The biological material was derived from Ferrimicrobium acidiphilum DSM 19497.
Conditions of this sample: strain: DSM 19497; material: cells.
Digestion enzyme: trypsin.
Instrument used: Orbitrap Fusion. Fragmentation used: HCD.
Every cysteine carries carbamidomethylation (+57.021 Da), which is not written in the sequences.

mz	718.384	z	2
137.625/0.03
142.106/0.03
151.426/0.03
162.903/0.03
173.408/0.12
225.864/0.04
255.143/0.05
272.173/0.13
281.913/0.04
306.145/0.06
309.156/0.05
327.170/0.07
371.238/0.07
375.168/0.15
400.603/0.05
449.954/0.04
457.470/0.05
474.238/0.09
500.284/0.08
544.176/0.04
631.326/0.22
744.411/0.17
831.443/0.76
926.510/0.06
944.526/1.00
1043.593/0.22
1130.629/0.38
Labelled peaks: 255.143 y2-NH3, 272.173 y2, 306.145 b3, 371.238 y3, 375.168 b4-H2O, 474.238 b5-H2O, 500.284 y4, 631.326 y5, 744.411 y6, 831.443 y7, 926.510 y8-H2O, 944.526 y8, 1043.593 y9, 1130.629 y10
Top hit: TGFSVLSLMEVPR
Confidence: 0.99
Alternative assignments: none in contention
Calculated monoisotopic mass: 1434.7541 Da; Matched intensity: 85%; Bond coverage: 9 of 12; Protein: UTP--glucose-1-phosphate uridylyltransferase (gtaB, A0A0D8FWZ8); Location: 152-164; Organism: Ferrimicrobium acidiphilum; Residues whose order the peaks leave open: T1-F3, P12-R13